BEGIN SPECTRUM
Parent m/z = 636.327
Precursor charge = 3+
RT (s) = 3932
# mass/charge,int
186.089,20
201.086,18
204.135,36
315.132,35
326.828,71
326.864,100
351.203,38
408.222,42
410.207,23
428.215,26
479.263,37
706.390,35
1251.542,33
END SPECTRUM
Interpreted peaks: 204.135 [y(2)]; 351.203 [y(3)]; 408.222 [y(4)]; 479.263 [y(5)]; 706.390 [y(8)]; 186.089 [b(2)]; 315.132 [b(3)]; 428.215 [b(4)]; 410.207 [b(4)-H2O]; 201.086 [internal AE]
Proposed peptides:
  NAELMSLAEIEGGIAGFGK (confidence 0.90)
Theoretical neutral mass: 1905.9506 Da | Bonds covered: 8 of 18 | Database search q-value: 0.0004 | Neutral mass: 1905.959 Da

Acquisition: Enzyme used for proteolysis: trypsin. Acquisition: HCD on Q Exactive.